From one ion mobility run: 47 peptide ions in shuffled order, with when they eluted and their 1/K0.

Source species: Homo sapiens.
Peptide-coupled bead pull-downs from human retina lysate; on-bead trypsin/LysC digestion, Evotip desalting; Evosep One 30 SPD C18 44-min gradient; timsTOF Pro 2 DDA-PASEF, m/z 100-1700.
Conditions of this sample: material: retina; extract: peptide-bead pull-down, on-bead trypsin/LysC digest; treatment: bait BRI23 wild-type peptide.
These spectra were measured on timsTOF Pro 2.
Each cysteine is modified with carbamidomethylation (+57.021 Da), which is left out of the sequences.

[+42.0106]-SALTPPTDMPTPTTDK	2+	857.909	28.9	1.106
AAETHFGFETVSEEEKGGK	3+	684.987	19.5	0.951
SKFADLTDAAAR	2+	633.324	17.2	0.933
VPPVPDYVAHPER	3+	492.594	20.4	0.836
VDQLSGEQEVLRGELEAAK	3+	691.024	30.9	0.978
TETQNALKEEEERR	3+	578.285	9.2	0.857
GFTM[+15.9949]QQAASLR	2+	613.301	14.9	0.912
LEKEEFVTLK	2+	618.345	19.9	0.959
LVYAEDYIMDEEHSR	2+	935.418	28.8	1.186
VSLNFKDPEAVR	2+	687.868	23.1	0.986
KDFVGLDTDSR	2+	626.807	16.1	0.939
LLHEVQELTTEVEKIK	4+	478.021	34.5	0.805
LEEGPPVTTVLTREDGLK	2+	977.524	30.3	1.185
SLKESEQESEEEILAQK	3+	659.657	20.8	0.915
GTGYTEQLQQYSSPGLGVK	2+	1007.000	27.5	1.196
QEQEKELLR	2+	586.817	9.8	0.935
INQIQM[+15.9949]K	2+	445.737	11.5	0.788
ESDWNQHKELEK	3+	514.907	8.8	0.773
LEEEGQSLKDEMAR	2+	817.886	15.1	1.095
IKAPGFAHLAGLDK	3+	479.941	25.6	0.820
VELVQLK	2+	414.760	22.1	0.779
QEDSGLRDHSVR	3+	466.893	6.3	0.767
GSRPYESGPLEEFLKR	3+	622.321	31.4	0.916
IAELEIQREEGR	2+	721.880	16.8	1.013
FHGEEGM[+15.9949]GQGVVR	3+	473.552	8.6	0.767
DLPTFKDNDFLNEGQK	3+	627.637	31.3	0.836
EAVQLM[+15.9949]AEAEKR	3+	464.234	18.5	0.757
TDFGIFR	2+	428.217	29.7	0.770
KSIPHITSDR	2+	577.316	8.0	0.903
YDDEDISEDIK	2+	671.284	18.8	0.968
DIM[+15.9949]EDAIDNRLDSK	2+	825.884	28.8	1.092
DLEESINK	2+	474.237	12.6	0.802
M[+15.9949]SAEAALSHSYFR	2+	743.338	21.0	1.086
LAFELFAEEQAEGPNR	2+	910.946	37.7	1.128
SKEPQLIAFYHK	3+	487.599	23.1	0.808
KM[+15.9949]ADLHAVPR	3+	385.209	7.9	0.767
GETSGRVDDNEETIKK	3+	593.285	6.7	0.818
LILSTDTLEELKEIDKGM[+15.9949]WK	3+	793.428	38.9	1.043
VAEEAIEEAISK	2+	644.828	26.2	0.941
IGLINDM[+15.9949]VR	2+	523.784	29.9	0.858
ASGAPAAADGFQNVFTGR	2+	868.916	31.7	1.079
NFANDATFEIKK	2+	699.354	21.1	1.001
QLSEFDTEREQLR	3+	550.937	18.9	0.846
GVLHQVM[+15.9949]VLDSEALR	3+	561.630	33.4	0.852
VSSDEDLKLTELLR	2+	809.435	34.0	1.087
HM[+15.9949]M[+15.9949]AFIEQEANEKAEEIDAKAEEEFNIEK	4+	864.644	37.9	1.079
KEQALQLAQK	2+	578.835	10.5	0.893